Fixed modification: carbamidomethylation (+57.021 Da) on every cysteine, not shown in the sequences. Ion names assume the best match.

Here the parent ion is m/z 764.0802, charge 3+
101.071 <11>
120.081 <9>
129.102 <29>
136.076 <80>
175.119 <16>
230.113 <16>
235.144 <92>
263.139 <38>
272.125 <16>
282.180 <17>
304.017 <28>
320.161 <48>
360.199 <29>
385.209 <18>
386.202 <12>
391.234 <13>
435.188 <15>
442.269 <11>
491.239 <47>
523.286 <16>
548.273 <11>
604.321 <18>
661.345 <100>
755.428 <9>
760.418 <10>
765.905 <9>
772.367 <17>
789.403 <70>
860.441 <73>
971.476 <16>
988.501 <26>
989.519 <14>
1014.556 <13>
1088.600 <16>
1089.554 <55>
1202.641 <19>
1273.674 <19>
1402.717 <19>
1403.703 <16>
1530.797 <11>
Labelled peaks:
101.071: imm. Q
136.076: imm. Y
175.119: y(1)
230.113: int(TQ)
235.144: a(2)
263.139: b(2)
272.125: int(GVD)
320.161: b(3)
360.199: y(3)
385.209: int(GVDI)
435.188: int(YGVD)
442.269: int(IKEA)
491.239: y(4)
604.321: y(5)
661.345: y(6)
760.418: b(7)
765.905: y(14)++
772.367: y(7)-NH3
789.403: y(7)
860.441: y(8)
971.476: y(9)-NH3
988.501: y(9)
1014.556: y(19)++
1088.600: b(10)
1089.554: y(10)
1202.641: y(11)
1273.674: y(12)
1402.717: y(13)
1530.797: y(14)
Sequence: VYGVDIIKEAITQAQGIMGQR
ID confidence: very strong
Formula: C100H168N28O31S; Theoretical neutral mass: 2289.2151 Da; Error: +1.6 ppm; Backbone bonds with an ion: 15 of 20; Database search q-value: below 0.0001; Observed mass: 2289.219 Da; Stretches of unproven order: V1-Y2, V4-I7, G19-Q20

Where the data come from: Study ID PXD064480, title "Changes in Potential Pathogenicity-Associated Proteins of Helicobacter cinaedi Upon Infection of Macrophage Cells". The biological source of the sample is Helicobacter cinaedi CCUG 18818 = ATCC BAA-847. Bacterial cells lysed in SDS/urea, reduced with DTT, alkylated with iodoacetamide, trypsin digested, StageTip desalted; nanoLC on 50 cm C18 column, Q Exactive HF-X DDA top-15 HCD; Mascot and X! Tandem search. The sample: strain: ATCC BAA-847. The proteins were cleaved with trypsin.